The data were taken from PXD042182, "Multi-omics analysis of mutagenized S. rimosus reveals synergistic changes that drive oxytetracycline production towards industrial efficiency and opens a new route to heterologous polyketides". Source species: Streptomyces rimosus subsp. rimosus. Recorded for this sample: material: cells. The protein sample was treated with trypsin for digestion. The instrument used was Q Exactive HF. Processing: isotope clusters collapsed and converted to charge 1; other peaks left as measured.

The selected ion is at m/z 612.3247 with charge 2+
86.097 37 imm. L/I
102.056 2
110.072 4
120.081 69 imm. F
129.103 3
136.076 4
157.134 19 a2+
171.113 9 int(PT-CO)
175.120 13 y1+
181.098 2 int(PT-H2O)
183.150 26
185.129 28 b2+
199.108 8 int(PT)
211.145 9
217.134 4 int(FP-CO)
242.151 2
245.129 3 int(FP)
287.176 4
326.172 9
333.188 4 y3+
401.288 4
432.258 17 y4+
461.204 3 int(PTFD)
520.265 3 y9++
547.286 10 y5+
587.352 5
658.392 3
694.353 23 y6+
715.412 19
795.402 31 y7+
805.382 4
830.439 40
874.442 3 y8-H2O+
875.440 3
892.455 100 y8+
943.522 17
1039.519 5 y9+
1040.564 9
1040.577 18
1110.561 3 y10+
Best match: LAFPTFDVSAR
Conf.: near certain
Runners-up: nothing close
Mods: none | Chemical formula: C57H86N14O16 | Theoretical neutral mass: 1222.6346 Da | Mass error: +0.2 ppm | From protein: LL-diaminopimelate aminotransferase (dapL1, A0ABY3YSN7) | Protein positions: 115-125 | Species: Streptomyces rimosus | Observed mass: 1222.635 Da | Order taken from the database: S9-A10